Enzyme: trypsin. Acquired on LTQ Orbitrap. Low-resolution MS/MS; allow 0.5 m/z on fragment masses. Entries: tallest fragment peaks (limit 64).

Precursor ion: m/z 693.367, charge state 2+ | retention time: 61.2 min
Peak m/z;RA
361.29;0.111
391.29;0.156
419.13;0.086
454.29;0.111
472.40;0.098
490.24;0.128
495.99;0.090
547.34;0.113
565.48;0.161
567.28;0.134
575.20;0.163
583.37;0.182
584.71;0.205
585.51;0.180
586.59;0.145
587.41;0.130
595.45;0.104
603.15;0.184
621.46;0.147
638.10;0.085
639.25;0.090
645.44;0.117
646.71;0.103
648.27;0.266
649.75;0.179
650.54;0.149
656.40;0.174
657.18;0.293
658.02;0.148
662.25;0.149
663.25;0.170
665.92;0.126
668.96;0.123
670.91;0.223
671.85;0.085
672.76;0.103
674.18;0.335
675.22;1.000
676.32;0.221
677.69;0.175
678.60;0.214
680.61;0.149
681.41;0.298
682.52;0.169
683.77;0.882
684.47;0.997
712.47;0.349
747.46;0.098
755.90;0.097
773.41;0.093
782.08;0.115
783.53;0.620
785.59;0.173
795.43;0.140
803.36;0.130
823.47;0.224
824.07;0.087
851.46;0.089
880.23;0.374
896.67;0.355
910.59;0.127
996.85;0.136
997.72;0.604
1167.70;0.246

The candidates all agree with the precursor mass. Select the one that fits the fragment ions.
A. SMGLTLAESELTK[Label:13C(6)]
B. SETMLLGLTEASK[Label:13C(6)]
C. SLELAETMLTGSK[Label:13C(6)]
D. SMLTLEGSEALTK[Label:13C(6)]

A, i.e. SMGLTLAESELTK[Label:13C(6)]. Ion matches (b and y): 13 for A, 4 for B, 2 for C and 5 for D.

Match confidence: 0.99
Explained peaks: 583.37 (y5) | 712.47 (y6) | 783.53 (y7) | 896.67 (y8) | 997.72 (y9) | 1167.70 (y11) | 490.24 (b5) | 674.18 (b7) | 803.36 (b8) | 472.40 (b5-H2O) | 656.40 (b7-H2O) | 361.29 (a4) | 684.47 (prec-H2O²⁺)